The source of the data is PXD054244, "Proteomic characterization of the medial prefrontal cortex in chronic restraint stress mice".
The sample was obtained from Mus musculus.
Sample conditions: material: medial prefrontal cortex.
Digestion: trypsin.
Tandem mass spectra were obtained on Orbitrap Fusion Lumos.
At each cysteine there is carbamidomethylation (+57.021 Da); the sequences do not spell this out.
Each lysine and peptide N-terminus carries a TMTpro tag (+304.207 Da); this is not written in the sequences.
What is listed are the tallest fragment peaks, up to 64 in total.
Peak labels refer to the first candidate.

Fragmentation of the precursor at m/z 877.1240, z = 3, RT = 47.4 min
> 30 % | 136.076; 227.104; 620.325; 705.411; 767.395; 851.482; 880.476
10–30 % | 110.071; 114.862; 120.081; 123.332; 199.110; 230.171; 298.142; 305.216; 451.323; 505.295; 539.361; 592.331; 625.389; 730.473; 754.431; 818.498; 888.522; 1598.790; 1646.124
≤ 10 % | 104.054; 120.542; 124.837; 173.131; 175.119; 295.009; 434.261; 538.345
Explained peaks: y1+ = 451.323 | y3+ = 625.389 | y4+ = 754.431 | y5+ = 851.482 | b2+ = 505.295 | b3+ = 620.325 | b4+ = 767.395 | b5+ = 880.476 | a3+ = 592.331 | PE-CO internal = 199.110 | PE internal = 227.104 | PEA internal = 298.142 | immonium F = 120.081 | intact tag = 305.216
Putative peptide: AEDFLPEAASLSENPESSK (0.99)
Elemental formula: C102[13C]14H183N23[15N]4O41; Calculated monoisotopic mass: 2628.3416 Da; Precursor mass error: +3.3 ppm; Share of listed intensity explained: 58%; Bonds covered: 8 of 18; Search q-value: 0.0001; Taxon: Mus musculus; Precursor neutral mass: 2628.350 Da; Stretches of unproven order: A1-E2, P6-N14